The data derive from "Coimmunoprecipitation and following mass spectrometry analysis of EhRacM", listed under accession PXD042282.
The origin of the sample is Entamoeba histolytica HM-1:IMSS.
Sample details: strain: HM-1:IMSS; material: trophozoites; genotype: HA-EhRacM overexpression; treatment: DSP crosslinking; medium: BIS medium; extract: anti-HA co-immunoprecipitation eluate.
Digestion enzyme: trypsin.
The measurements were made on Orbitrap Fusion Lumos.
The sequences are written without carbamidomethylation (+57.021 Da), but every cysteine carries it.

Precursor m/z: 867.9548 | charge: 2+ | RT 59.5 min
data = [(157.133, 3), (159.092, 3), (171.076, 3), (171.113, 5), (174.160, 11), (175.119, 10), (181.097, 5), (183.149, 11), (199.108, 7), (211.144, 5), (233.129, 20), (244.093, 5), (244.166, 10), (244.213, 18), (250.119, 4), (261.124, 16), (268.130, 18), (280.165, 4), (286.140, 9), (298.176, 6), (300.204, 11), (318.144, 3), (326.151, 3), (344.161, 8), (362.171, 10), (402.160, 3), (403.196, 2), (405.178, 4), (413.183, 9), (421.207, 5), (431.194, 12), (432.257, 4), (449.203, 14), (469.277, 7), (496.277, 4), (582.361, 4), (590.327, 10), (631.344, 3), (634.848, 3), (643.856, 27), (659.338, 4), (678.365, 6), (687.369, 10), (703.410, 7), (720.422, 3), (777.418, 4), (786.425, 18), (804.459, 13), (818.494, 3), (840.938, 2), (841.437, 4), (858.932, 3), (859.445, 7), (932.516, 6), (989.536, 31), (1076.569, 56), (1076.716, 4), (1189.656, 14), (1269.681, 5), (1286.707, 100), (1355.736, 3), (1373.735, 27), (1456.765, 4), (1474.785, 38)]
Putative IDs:
#1 YPTSPISGQTLGTSGLR (high, 99%)
Modifications: none; Precursor error: +0.1 ppm; Backbone bonds with an ion: 13 of 16; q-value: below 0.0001; From protein: Phosphoglucomutase (PGM, O15820)
Assignments: 171.113 LG internal, 175.119 y1, 181.097 PT-18 internal, 183.149 PI-28 internal, 199.108 PT internal, 211.144 PI internal, 233.129 a2, 261.124 b2, 268.130 PTS-18 internal, 280.165 SPI-18 internal, 286.140 PTS internal, 298.176 SPI internal, 344.161 b3-18, 362.171 b3, 421.207 a4, 431.194 b4-18, 432.257 y4, 449.203 b4, 496.277 PTSPI internal, 590.327 y6, 631.344 a6, 634.848 y13-18^2+, 643.856 y13^2+, 659.338 b6, 678.365 y14-18^2+, 687.369 y14^2+, 703.410 y7, 777.418 y16-18^2+, 786.425 y16^2+, 804.459 y8, 859.445 precursor-17^2+, 932.516 y9, 989.536 y10, 1076.569 y11, 1189.656 y12, 1269.681 y13-17, 1286.707 y13, 1355.736 y14-18, 1373.735 y14, 1456.765 y15-18, 1474.785 y15